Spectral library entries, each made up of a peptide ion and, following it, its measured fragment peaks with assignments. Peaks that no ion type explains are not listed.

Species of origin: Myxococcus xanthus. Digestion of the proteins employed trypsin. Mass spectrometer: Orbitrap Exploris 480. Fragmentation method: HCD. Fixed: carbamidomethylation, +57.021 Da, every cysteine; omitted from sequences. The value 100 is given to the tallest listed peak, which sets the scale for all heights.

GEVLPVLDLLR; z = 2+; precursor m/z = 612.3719
258.145 4 a3
286.139 49 b3
371.229 4 a4
399.222 2 b4
401.287 4 y3
413.261 17 y7(2+)
629.401 8 y5
728.465 5 y6
825.518 100 y7
938.606 9 y8
1037.673 3 y9
How sure: confident

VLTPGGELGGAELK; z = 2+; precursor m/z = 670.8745
260.196 7 y2
296.196 1 b3-H2O
313.150 1 internal TPGG
314.207 17 b3
341.144 5 internal PGGE
454.229 3 internal PGGEL
505.267 1 y11-H2O(2+)
511.250 1 internal PGGELG
514.274 100 y11(2+)
517.297 2 y5
555.792 14 y12-H2O(2+)
564.798 39 y12(2+)
574.320 11 y6
612.334 3 y13-H2O(2+)
661.867 8 parent-H2O(2+)
687.403 9 y7
816.443 2 y8
873.467 9 y9
930.488 22 y10
1009.530 2 y11-H2O
1027.541 77 y11
1110.577 1 y12-H2O
1128.587 18 y12
How sure: confident

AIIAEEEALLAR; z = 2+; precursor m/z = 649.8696
259.094 2 internal EE
298.212 26 b3
314.172 7 internal IAE
330.129 3 internal AEE
341.254 2 a4
359.240 14 y3
369.248 7 b4
443.216 3 internal IAEE
459.172 2 internal AEEE
465.748 2 y8(2+)
470.299 2 a5
472.323 11 y4
498.292 2 b5
543.362 16 y5
557.811 4 y10(2+)
627.338 2 b6
672.404 21 y6
756.382 3 b7
783.439 3 y7-H2O
801.445 38 y7
827.409 4 b8
912.477 6 y8-H2O
930.488 61 y8
983.514 4 y9-H2O
1001.525 100 y9
1114.610 43 y10
How sure: confident